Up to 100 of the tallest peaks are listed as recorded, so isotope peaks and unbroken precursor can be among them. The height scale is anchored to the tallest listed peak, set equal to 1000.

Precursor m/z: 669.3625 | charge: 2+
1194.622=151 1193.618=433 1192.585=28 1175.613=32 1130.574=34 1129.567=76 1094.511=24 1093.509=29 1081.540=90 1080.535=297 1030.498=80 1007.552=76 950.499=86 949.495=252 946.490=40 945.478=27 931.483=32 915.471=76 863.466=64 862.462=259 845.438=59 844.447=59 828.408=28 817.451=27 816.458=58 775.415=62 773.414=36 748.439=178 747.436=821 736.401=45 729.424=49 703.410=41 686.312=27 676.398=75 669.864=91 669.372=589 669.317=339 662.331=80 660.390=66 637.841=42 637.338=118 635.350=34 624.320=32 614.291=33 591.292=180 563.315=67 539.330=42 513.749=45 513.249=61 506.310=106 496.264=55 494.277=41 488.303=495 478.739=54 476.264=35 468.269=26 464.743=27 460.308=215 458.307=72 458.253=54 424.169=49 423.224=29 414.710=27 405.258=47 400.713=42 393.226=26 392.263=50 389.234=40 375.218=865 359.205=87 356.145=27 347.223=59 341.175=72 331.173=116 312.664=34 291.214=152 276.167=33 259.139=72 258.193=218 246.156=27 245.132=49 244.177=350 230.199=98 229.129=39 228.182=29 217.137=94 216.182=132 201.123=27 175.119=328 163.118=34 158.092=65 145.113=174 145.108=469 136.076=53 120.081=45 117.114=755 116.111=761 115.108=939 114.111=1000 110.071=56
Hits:
  [iTRAQ4plex]-ADPEELFTK[iTRAQ4plex], 0.90
PTMs: an iTRAQ 4-plex tag on the N-terminus and an iTRAQ 4-plex tag on K9 | Chemical formula: C55[13C]6H96N12[15N]2O19 | Error: -1.0 ppm | Matched intensity: 31% | Bonds covered: 5 of 8 | Precursor neutral mass: 1336.710 Da
Annotation:
291.214,y1 +K[iTRAQ4plex]
392.263,y2 +T
539.330,y3 +F
1007.552,y7
331.173,b2 +[iTRAQ4plex]-AD
686.312,b5 +PEE
120.081,immonium F
145.108,whole tag
114.111,tag reporter
115.108,tag reporter
116.111,tag reporter
117.114,tag reporter

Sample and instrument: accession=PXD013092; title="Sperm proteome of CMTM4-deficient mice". The material is from Mus musculus. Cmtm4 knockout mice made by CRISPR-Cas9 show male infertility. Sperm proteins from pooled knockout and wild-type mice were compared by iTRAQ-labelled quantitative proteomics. The sample: material: sperm; itraq mix: Cmtm4 knockout and wild type. The peptides result from digestion with trypsin. Acquisition was done on Q Exactive.